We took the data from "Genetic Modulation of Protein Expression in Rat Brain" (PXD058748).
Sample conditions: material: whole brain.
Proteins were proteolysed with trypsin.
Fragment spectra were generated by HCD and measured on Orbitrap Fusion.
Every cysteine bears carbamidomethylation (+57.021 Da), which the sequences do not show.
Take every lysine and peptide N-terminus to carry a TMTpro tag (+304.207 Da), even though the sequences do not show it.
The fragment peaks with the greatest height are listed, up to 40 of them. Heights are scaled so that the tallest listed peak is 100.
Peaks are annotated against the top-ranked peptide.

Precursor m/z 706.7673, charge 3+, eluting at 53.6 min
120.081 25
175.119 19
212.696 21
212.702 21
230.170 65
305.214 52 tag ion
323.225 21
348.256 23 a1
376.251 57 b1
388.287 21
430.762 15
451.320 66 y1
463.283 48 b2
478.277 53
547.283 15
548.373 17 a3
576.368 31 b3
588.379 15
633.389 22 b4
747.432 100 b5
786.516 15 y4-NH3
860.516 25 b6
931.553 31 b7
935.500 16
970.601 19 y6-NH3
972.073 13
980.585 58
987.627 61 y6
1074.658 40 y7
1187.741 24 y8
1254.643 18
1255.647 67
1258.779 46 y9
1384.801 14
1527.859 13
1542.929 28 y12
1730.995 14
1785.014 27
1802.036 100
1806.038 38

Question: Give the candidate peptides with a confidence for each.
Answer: ASIGNIALSPSPVRK (firm, 99%)

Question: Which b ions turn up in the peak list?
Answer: b1, b2, b3, b4, b5, b6 and b7.

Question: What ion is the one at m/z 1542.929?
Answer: m/z 1542.929 is due to y12, that is, the last 12 residues (GNIALSPSPVRK), charge 1+.

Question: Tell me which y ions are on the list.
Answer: y1, y6, y7, y8, y9 and y12.

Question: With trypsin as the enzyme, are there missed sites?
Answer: 1, C-terminal to R14.